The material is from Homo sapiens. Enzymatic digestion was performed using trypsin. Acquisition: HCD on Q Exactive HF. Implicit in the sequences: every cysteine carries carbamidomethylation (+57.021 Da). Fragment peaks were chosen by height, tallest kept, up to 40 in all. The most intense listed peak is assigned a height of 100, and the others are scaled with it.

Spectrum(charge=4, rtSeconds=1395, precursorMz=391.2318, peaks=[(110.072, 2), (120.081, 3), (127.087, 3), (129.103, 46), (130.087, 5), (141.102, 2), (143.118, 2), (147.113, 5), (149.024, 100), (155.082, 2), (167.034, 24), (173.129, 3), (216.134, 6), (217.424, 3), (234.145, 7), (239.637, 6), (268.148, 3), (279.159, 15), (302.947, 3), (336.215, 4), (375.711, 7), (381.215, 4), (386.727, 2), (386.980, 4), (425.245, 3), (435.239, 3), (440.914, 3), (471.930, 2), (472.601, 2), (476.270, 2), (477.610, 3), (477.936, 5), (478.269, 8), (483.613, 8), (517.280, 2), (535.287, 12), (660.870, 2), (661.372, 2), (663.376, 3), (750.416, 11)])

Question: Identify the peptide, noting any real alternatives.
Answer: LKKQNTVSKGPFSK
Confidence in the match: firm, 99%

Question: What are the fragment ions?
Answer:
147.113  y1
234.145  y2
381.215  y3
478.269  y4
239.637  y4^2
535.287  y5
268.148  y5^2
750.416  y7
375.711  y7^2
425.245  y8^2
660.870  y12^2
440.914  y12^3
483.613  y13^3
472.601  b13^3
129.103  y1-H2O
130.087  y1-NH3
216.134  y2-H2O
517.280  y5-H2O
386.727  prec-H2O^4
386.980  prec-NH3^4
120.081  imm F
661.372  y12^2 iso1

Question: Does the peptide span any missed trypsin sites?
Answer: 3, after K2, K3 and K9.

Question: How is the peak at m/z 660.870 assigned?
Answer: The peak at m/z 660.870 is y12^2: the last 12 residues (KQNTVSKGPFSK), charge 2+.

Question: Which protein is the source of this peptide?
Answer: Histone acetyltransferase KAT6A (KAT6A, Q92794), residues 342 to 355.